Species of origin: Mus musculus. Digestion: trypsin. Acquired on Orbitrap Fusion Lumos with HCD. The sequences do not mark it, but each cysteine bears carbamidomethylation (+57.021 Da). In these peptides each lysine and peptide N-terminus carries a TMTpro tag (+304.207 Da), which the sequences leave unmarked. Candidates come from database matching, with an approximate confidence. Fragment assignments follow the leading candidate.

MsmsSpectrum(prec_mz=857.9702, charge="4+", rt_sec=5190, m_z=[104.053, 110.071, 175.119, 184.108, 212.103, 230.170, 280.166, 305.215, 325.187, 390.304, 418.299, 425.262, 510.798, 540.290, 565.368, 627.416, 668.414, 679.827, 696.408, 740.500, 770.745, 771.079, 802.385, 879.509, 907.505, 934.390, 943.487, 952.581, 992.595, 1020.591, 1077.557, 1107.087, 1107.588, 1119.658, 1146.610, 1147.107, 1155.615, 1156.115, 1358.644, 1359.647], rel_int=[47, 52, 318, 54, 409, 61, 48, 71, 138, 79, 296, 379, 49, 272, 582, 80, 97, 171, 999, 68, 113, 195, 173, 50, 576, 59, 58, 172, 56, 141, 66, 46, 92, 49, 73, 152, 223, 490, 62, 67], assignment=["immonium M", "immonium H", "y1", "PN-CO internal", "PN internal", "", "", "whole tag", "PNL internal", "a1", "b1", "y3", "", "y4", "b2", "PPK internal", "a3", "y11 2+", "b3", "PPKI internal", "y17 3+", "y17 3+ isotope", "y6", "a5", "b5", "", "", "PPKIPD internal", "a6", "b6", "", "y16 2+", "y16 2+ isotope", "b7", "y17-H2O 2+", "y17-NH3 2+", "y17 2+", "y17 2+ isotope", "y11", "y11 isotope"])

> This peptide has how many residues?
24 amino acid residues.

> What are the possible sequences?
LFMPNLVPPKIPDGERVDFDDIHR
Certainty: confident, 99%

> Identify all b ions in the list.
b1, b2, b3, b5, b6 and b7.